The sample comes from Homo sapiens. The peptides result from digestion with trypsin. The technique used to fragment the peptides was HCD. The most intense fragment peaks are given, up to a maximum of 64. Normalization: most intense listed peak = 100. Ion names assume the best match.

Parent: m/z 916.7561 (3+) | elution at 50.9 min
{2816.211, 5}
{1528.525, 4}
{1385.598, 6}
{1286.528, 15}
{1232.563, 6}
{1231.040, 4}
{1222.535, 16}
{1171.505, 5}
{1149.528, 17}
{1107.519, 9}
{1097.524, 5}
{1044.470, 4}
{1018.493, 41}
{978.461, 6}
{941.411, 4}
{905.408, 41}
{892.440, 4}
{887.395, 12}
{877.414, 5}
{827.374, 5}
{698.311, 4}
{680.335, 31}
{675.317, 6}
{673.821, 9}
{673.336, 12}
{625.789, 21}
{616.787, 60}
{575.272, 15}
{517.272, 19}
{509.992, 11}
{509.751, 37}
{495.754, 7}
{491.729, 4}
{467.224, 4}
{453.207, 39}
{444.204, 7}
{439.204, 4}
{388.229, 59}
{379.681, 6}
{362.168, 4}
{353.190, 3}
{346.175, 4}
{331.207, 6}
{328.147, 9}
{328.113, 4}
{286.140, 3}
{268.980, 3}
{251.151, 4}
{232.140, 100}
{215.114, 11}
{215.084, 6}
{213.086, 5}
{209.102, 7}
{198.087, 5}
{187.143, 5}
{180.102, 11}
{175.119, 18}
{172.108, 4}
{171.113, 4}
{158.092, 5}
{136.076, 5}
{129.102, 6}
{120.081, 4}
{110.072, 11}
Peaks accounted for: 110.072: Imm-H | 136.076: Imm-Y | 158.092: y1-17 | 175.119: y1 | 209.102: b2 | 215.114: y2-17 | 232.140: y2 | 251.151: int HL | 286.140: int EGV | 328.147: b3-18 | 331.207: y3 | 379.681: b7-18^2 | 388.229: y4 | 444.204: b8-18^2 | 453.207: b8^2 | 467.224: int HLTD | 509.751: b9^2 | 517.272: y5 | 575.272: b10^2 | 616.787: b11-18^2 | 625.789: b11^2 | 673.336: b12-18^2 | 675.317: b6 | 680.335: y6 | 827.374: y7 | 877.414: a8 | 887.395: b8-18 | 905.408: b8 | 941.411: y8 | 978.461: y9-64 | 1018.493: b9 | 1149.528: b10 | 1171.505: y10 | 1222.535: y11-64 | 1232.563: b11-18 | 1286.528: y11 | 1385.598: y12
Peptide: HAHLTDTEIMTLVDETNM[Oxidation]YEGVGR, probability 99%
Elemental formula: C115H182N32O42S2
Calculated mass: 2747.2531 Da
Matched intensity: 83%
Protein match: Prefoldin subunit 1 (PFDN1, O60925)
Position in protein: 43-66
Observed mass: 2747.246 Da